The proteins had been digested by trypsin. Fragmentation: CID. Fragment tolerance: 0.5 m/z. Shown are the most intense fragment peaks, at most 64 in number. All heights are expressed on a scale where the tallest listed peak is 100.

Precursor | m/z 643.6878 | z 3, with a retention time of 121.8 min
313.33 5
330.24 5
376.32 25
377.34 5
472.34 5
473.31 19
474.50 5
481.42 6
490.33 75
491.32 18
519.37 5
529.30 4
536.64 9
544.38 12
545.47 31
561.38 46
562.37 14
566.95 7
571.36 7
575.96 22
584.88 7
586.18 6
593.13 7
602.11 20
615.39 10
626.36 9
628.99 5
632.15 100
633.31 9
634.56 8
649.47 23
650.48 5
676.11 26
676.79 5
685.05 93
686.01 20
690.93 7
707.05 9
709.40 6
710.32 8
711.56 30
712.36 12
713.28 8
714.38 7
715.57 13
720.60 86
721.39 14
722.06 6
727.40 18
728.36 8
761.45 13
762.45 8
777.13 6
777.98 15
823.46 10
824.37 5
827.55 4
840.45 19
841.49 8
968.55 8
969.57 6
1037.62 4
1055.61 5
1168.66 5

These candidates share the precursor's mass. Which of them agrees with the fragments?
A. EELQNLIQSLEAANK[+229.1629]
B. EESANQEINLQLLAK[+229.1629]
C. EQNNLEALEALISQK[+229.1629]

Answer: A (EELQNLIQSLEAANK[+229.1629]). In terms of matched b and y ions, the counts are 14 for A, 2 for B and 3 for C.

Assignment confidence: 0.99
Explained peaks: 376.32 (y1), 490.33 (y2), 561.38 (y3), 761.45 (y5), 481.42 (y7 2+), 545.47 (y8 2+), 602.11 (y9 2+), 715.57 (y11 2+), 727.40 (b6), 840.45 (b7), 968.55 (b8), 1055.61 (b9), 1168.66 (b10), 584.88 (b10 2+), 685.05 (b12 2+), 720.60 (b13 2+), 473.31 (y2-NH3), 544.38 (y3-NH3), 615.39 (y4-NH3), 709.40 (b6-H2O), 710.32 (b6-NH3), 823.46 (b7-NH3), 1037.62 (b9-H2O), 519.37 (b9-H2O 2+), 575.96 (b10-H2O 2+), 676.11 (b12-H2O 2+), 711.56 (b13-H2O 2+), 649.47 (b11 2+ or y10-H2O 2+), 377.34 (y1 13C), 474.50 (y2-NH3 13C), 491.32 (y2 13C), 562.37 (y3 13C), 728.36 (b6 13C), 762.45 (y5 13C), 824.37 (b7-NH3 13C), 841.49 (b7 13C), 969.57 (b8 13C)